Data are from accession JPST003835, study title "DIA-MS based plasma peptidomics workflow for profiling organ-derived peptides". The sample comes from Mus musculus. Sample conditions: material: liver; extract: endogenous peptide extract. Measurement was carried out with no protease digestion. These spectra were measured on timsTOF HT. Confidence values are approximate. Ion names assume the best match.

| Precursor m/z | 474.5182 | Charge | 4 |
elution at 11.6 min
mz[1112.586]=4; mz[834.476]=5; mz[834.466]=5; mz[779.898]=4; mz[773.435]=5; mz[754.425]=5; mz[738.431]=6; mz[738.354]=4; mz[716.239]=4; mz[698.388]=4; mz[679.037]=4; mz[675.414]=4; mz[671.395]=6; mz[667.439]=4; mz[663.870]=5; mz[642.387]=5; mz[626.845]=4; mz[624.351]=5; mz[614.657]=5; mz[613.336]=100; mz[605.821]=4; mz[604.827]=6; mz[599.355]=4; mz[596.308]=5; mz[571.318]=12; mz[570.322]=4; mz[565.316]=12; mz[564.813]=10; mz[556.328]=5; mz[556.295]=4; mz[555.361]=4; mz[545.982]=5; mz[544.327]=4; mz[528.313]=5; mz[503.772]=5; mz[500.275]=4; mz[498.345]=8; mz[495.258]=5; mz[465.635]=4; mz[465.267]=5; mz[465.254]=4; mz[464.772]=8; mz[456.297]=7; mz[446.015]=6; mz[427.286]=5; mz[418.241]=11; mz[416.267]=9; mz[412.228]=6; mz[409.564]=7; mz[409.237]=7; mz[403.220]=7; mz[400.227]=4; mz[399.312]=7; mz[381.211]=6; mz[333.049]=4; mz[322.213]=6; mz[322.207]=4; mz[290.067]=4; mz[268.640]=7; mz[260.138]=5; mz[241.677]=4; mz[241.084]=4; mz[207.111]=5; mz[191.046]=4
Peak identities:
m/z 416.27: y3
m/z 464.77: y7^2
m/z 564.81: y9^2
m/z 613.34: y10^2
m/z 698.39: y12^2
m/z 500.28: b5
m/z 571.32: b6
m/z 754.43: y6-18
m/z 556.30: y9-17^2
m/z 604.83: y10-17^2
m/z 565.32: y9^2+i
Interpretation: DGAKKAVPAERQIDLQR
Match confidence: fairly high
Other possibilities: n/a
Modified residues: none
Molecular formula: C80H139N27O26
Matched intensity: 39%
Bonds covered: 6 of 16
Protein match: Sister chromatid cohesion protein PDS5 homolog A (Pds5a, Q6A026)
Residues: 1316-1332
Protein's organism: Mus musculus
Order taken from the database: D1-K5, A9-E10, R11-D14, L15-R17